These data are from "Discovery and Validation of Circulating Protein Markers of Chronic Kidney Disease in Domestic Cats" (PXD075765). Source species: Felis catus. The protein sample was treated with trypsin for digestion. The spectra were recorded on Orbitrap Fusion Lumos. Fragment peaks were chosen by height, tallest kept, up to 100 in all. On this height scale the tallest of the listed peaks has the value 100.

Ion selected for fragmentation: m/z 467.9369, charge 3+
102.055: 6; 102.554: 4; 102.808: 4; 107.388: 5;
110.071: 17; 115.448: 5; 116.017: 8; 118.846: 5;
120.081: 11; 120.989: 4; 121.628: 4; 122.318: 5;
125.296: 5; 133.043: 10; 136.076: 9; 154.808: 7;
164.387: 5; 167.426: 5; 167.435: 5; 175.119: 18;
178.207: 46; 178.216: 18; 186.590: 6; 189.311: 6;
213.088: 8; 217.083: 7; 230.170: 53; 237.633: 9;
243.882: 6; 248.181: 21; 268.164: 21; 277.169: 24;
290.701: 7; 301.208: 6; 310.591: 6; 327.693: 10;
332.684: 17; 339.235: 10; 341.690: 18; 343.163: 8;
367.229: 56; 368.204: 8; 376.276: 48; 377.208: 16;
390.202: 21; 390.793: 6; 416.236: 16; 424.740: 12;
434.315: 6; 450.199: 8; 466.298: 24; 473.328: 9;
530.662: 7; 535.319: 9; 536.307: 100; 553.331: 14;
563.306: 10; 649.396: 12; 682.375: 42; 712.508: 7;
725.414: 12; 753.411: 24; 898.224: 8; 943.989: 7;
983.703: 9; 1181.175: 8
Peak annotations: 376.28 y1; 536.31 y2; 649.40 y3; 367.23 b1; 466.30 b2; 553.33 b3; 277.17 b3^2; 682.38 b4; 341.69 b4^2; 753.41 b5; 377.21 b5^2; 416.24 y5-H2O^2; 535.32 b3-H2O; 268.16 b3-H2O^2; 332.68 b4-H2O^2; 368.20 b5-H2O^2; 339.24 a1; 725.41 a5; 217.08 internal-SE; 102.06 immonium E; 110.07 immonium H; 133.04 immonium C(cam); 230.17 intact tag
Proposed sequence: [TMT6plex]-HVSEAIC[Carbamidomethyl]K[TMT6plex] [secure, 99%]
Monoisotopic mass: 1400.7852 Da | Precursor error: +2.6 ppm | Source protein: Vitellogenin domain-containing protein (APOB, A0ABI7X5H2) | Residues: 250-257 | Neutral mass: 1400.789 Da | Stretches of unproven order: none